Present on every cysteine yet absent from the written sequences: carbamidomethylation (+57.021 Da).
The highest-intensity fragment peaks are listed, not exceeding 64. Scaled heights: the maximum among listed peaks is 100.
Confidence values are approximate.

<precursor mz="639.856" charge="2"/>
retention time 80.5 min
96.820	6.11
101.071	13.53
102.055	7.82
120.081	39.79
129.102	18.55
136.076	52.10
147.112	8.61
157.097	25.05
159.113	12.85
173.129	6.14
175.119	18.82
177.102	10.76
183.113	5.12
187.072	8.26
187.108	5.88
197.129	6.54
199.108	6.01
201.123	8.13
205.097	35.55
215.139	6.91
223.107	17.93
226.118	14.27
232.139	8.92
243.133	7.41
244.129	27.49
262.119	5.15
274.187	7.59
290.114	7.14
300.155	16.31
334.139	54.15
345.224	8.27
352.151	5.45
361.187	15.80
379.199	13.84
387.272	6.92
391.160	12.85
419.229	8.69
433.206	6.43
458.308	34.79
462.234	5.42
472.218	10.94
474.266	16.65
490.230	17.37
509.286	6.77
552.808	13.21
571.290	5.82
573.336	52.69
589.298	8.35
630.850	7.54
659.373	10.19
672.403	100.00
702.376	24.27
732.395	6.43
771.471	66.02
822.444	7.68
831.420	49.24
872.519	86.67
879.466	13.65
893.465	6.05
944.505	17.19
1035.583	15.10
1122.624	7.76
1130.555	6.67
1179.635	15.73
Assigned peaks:
175.12: y1 +R
274.19: y2 +V
387.27: y3 +L
458.31: y4 +A
573.34: y5 +D
672.40: y6 +V
771.47: y7 +V
872.52: y8 +T
1035.58: y9 +Y
1122.62: y10 +S
1179.64: y11 +G
157.10: b2 +VG
244.13: b3 +S
509.29: y9-H2O++
552.81: y10-H2O++
226.12: b3-H2O
490.23: b5-H2O
589.30: b6-H2O
129.10: a2
630.85: precursor-H2O++
173.13: int. TV-CO
183.11: int. TV-H2O
187.07: int. DA
201.12: int. TV
300.16: int. DAL
334.14: int. SYT-H2O
352.15: int. SYT
136.08: Y immonium
Candidate sequences:
1) VGSYTVVDALVR (confident, 99%)
Modifications: none
Chemical formula: C57H95N15O18
Calculated monoisotopic mass: 1277.6980 Da
Matched intensity: 61%
Precursor neutral mass: 1277.697 Da

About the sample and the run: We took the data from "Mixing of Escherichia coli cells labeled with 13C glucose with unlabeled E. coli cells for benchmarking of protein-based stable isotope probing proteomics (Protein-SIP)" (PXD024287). The material is from Escherichia coli. Conditions of this sample: strain: K-12; material: cell pellet; medium: M9 minimal medium with glucose. Digestion enzyme: trypsin. Instrument = Q Exactive Plus; fragmentation = HCD.